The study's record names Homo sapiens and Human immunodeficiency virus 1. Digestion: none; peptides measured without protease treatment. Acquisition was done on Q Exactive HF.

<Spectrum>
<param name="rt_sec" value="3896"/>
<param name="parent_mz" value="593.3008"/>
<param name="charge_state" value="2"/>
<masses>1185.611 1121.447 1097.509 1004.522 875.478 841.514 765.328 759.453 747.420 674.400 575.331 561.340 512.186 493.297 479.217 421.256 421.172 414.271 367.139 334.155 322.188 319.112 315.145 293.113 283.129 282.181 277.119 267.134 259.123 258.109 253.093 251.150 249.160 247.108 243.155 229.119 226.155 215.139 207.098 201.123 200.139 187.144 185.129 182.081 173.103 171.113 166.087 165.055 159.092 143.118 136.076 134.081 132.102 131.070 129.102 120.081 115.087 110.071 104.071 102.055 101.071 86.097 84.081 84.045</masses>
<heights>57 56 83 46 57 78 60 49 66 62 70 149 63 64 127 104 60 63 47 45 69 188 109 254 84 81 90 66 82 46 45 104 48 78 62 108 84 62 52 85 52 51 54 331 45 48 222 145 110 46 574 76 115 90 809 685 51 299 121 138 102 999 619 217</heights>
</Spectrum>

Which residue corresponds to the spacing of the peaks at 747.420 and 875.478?
The distance between the peaks is 128.058, which fits the residue mass of glutamine (Q), 128.059.

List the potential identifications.
KTIAFWQEY
Match confidence: 99%
Alternatives: nothing close

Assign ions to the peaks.
84.045 [immonium E-H2O], 84.081 [immonium K-NH3], 86.097 [immonium L/I], 101.071 [immonium Q], 102.055 [immonium E], 120.081 [immonium F], 136.076 [immonium Y], 159.092 [immonium W], 182.081 [y1], 293.113 [y2-H2O], 414.271 [b4], 421.172 [y3-H2O], 561.340 [b5], 747.420 [b6], 875.478 [b7], 1004.522 [b8]

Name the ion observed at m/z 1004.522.
For m/z 1004.522, the assignment is b8: the first 8 residues (KTIAFWQE), charge 1+.

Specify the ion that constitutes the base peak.
The ion immonium L/I gives the peak at m/z 86.097; it corresponds to the immonium ion of leucine or isoleucine.

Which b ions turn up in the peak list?
b4, b5, b6, b7 and b8.

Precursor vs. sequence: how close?
The theoretical m/z is 593.3006, which gives an error of +0.4 ppm.